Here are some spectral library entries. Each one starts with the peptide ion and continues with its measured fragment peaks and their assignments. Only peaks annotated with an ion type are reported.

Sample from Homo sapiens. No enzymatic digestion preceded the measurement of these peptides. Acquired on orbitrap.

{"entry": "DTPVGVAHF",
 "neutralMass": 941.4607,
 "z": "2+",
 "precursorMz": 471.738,
 "ms2": [[70.064,9829,"imm(P)"],[72.081,3665,"imm(V)"],[74.060,836,"imm(T)"],[88.040,316,"a1+"],[110.072,4158,"imm(H)"],[120.081,1813,"imm(F)"],[143.118,958,"int(VA-CO)"],[166.086,787,"y1+"],[169.134,8779,"int(PV-CO)"],[171.113,851,"int(VA)"],[189.087,6523,"a2+"],[197.128,2822,"int(PV)"],[209.104,1299,"int(AH)"],[217.082,2047,"b2+"],[296.124,683,"b3-H2O+"],[303.145,5068,"y2+"],[356.173,390,"y3-H2O+"],[365.193,2003,"int(GVAH)"],[374.183,2345,"y3+"],[424.258,1487,"int(PVGVA)"],[530.273,10000,"y5+"],[561.316,1642,"int(PVGVAH)"],[629.343,4800,"y6+"],[726.395,8037,"y7+"]]}
Chance of being right: 0.99

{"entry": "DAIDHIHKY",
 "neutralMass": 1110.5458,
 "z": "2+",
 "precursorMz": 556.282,
 "ms2": [[84.082,2825,"imm(K-NH3)"],[86.097,10000,"imm(L/I)"],[88.040,526,"a1+"],[110.072,3225,"imm(H)"],[136.076,2939,"imm(Y)"],[159.077,3950,"a2+"],[182.082,2247,"y1+"],[187.072,3152,"b2+"],[201.123,961,"int(ID-CO)"],[229.120,443,"int(ID)"],[251.151,1076,"int(HI)"],[253.093,587,"int(DH)"],[266.161,3750,"int(HK)"],[272.160,242,"a3+"],[293.149,331,"y2-NH3+"],[300.157,712,"b3+"],[310.177,3103,"y2+"],[366.178,1334,"int(IDH)"],[447.234,2732,"y3+"],[465.744,775,"b8++"],[503.236,1112,"int(DHIH)"],[516.305,518,"int(HIHK)"],[524.249,527,"a5+"],[552.242,2249,"b5+"],[560.321,456,"y4+"],[665.333,1467,"b6+"],[697.381,818,"y5+"],[802.382,1373,"b7+"],[812.402,2625,"y6+"],[925.493,526,"y7+"]]}
Chance of being right: 0.99

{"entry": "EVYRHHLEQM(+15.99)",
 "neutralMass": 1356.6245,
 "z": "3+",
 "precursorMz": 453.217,
 "ms2": [[101.072,828,"imm(Q)"],[102.056,2571,"a1+"],[110.072,10000,"imm(H)"],[136.076,3625,"imm(Y)"],[166.053,4741,"y1+"],[201.124,3550,"a2+"],[229.118,257,"b2+"],[251.151,1199,"int(HL)"],[276.101,387,"y2-H2O+"],[277.086,445,"y2-NH3+"],[320.173,1074,"int(YR)"],[411.704,1503,"b6++"],[459.237,874,"b7-H2O++"],[468.249,568,"b7++"],[530.272,1608,"b4-H2O+"],[548.289,849,"b4+"],[588.281,477,"b9-NH3++"],[594.286,483,"int(YRHH)"],[667.333,5645,"b5-H2O+"],[685.341,3186,"b5+"],[804.391,6240,"b6-H2O+"],[822.406,1293,"b6+"],[1046.514,3862,"b8-H2O+"],[1064.536,3606,"b8+"],[1192.576,863,"b9+"]]}
Chance of being right: 0.99

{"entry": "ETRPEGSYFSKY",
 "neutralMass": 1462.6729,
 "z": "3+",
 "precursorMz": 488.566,
 "ms2": [[120.081,4189,"imm(F)"],[136.076,10000,"imm(Y)"],[182.082,538,"y1+"],[198.124,681,"int(SK-H2O)"],[199.108,272,"y3++"],[203.104,518,"a2+"],[213.087,181,"b2-H2O+"],[216.135,3564,"int(SK)"],[223.108,961,"int(SY-CO)"],[227.104,209,"int(PE)"],[251.104,198,"int(SY)"],[293.149,254,"y2-NH3+"],[310.177,2156,"y2+"],[345.192,228,"int(FSK-H2O)"],[363.203,547,"int(FSK)"],[369.189,2947,"b3-H2O+"],[397.208,2805,"y3+"],[466.243,239,"b4-H2O+"],[526.267,433,"y4-H2O+"],[544.279,3687,"y4+"],[595.286,2219,"b5-H2O+"],[652.305,3359,"b6-H2O+"],[670.320,581,"b6+"],[707.343,837,"y5+"],[729.352,274,"a7+"],[739.337,4380,"b7-H2O+"],[757.350,1157,"b7+"],[892.422,362,"a8+"],[902.402,865,"b8-H2O+"],[920.415,415,"b8+"],[1463.676,1520,"prec+"]]}
Chance of being right: 0.99

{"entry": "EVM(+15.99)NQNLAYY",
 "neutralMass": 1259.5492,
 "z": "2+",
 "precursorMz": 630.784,
 "ms2": [[136.076,10000,"imm(Y)"],[182.082,2252,"y1+"],[201.124,668,"a2+"],[207.113,685,"int(AY-CO)"],[229.118,276,"b2+"],[235.107,293,"int(AY)"],[345.145,2264,"y2+"],[358.143,714,"b3-H2O+"],[390.143,190,"int(M(+15.99)NQ)"],[472.188,125,"b4-H2O+"],[489.211,115,"int(VM(+15.99)NQ)"],[600.242,248,"b5-H2O+"],[714.289,333,"b6-H2O+"],[715.274,210,"b6-NH3+"],[732.297,1238,"b6+"],[827.369,1093,"b7-H2O+"],[845.393,193,"b7+"],[899.397,310,"b8-NH3+"],[916.418,225,"b8+"]]}
Chance of being right: 0.99

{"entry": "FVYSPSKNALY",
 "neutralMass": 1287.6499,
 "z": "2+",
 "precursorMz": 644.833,
 "ms2": [[120.081,7573,"imm(F)"],[136.076,6064,"imm(Y)"],[182.082,3076,"y1+"],[186.088,225,"int(NA)"],[216.136,159,"int(SK)"],[219.150,10000,"a2+"],[223.108,1017,"int(YS-CO)"],[247.145,4670,"b2+"],[251.103,770,"int(YS)"],[295.168,639,"y2+"],[299.173,269,"int(NAL)"],[313.188,2039,"int(PSK)"],[400.222,250,"int(SPSK)"],[410.209,626,"b3+"],[498.269,1818,"int(PSKNA)"],[608.343,336,"y5+"],[611.354,3149,"int(PSKNAL)"],[792.428,3257,"y7+"],[861.450,1099,"y8-H2O+"],[879.453,969,"y8+"],[923.469,966,"b8+"],[994.495,1932,"b9+"],[1042.521,1037,"y9+"],[1107.602,244,"b10+"],[1288.656,847,"prec+"]]}
Chance of being right: 0.99